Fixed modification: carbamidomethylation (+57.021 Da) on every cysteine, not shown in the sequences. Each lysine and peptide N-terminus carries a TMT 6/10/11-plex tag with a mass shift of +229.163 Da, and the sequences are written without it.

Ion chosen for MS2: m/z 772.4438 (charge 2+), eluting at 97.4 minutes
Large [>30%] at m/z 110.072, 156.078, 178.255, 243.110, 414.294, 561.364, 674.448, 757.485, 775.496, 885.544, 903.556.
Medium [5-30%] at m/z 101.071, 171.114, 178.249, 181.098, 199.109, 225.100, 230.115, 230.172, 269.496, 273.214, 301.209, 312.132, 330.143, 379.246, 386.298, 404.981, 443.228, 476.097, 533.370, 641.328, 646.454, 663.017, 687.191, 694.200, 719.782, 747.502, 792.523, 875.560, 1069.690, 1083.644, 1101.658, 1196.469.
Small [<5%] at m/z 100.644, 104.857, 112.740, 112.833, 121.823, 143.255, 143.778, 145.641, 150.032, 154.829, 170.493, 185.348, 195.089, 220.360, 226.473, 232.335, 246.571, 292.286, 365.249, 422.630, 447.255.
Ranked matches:
#1 ALFLTQPTISSH 0.99
Formula: C68[13C]4H115N16[15N]O20; Calculated monoisotopic mass: 1542.8609 Da; Precursor error: +7.9 ppm; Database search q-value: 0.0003; Neutral mass: 1542.873 Da
Fragment assignments: y1 156.08, y2 243.11, y3 330.14, y4 443.23, y6 641.33, b1 301.21, b2 414.29, b3 561.36, b4 674.45, b5 775.50, b6 903.56, b8 1101.66, y2-H2O 225.10, y3-H2O 312.13, b5-H2O 757.49, b6-H2O 885.54, b8-H2O 1083.64, a1 273.21, a2 386.30, a3 533.37, a4 646.45, a5 747.50, a6 875.56, internal-PT-CO 171.11, internal-PT-H2O 181.10, internal-PT 199.11, internal-TQ 230.12, Imm-Q 101.07, Imm-H 110.07, whole tag 230.17

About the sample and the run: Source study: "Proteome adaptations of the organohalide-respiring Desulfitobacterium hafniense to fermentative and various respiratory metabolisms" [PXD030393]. The sample was prepared from Desulfitobacterium hafniense DCB-2. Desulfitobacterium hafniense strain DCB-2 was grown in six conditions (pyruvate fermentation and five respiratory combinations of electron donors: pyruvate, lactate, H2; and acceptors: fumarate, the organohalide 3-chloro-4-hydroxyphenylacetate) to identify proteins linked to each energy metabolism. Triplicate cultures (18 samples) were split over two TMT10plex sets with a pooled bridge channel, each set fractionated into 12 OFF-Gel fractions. The sample: strain: DCB-2; material: cells; extract: OFF-Gel peptide fraction; fraction: 10. Digested with trypsin. How were the spectra acquired? On Orbitrap Fusion Lumos, using HCD.